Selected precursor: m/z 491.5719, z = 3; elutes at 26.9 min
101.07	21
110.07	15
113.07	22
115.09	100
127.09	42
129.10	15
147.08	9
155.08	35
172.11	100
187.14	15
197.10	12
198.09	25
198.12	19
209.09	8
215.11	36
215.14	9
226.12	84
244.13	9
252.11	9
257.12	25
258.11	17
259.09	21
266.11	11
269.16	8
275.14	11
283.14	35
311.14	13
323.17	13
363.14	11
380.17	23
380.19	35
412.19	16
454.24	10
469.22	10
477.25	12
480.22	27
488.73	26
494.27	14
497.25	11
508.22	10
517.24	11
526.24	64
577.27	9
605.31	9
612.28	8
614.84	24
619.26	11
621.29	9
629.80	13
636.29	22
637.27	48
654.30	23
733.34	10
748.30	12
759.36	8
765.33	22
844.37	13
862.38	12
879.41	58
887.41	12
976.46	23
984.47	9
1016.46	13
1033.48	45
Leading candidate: GR[Deamidated]PQGPPQQGGHQQ
Est. probability: 98%
Runners-up: none
Formula: C60H93N23O21 | Calculated mass: 1471.6916 Da | Intensity explained: 51% | Species: Homo sapiens | Observed mass: 1471.694 Da | Residues the ladder does not order: G1-R2, P3-Q4, P7-Q8
Peak labels: 101.07 -> imm(Q), 110.07 -> imm(H), 147.08 -> y1, 197.10 -> b2-H2O, 198.09 -> b2-NH3, 215.11 -> b2, 252.11 -> int. GGH, 257.12 -> y2-H2O, 258.11 -> y2-NH3, 275.14 -> y2, 283.14 -> int. PQG, 323.17 -> int. PPQ, 380.17 -> int. QGGH, 380.19 -> int. PQGP, 412.19 -> y3, 469.22 -> y4, 477.25 -> int. PQGPP, 480.22 -> b5-NH3, 488.73 -> y9++, 497.25 -> b5, 517.24 -> y10++, 526.24 -> y5, 577.27 -> b6-NH3, 621.29 -> y12-NH3++, 629.80 -> y12++, 637.27 -> y6-NH3, 654.30 -> y6, 765.33 -> y7-NH3, 862.38 -> y8-NH3, 879.41 -> y8, 976.46 -> y9, 1016.46 -> y10-NH3, 1033.48 -> y10

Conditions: organism=Homo sapiens. Experimental condition: material: stimulated saliva; extract: LysC and trypsin digest; method: nano-LC C18 reversed phase, Q Exactive HF, top12 DDA HCD. The fragments were produced by HCD.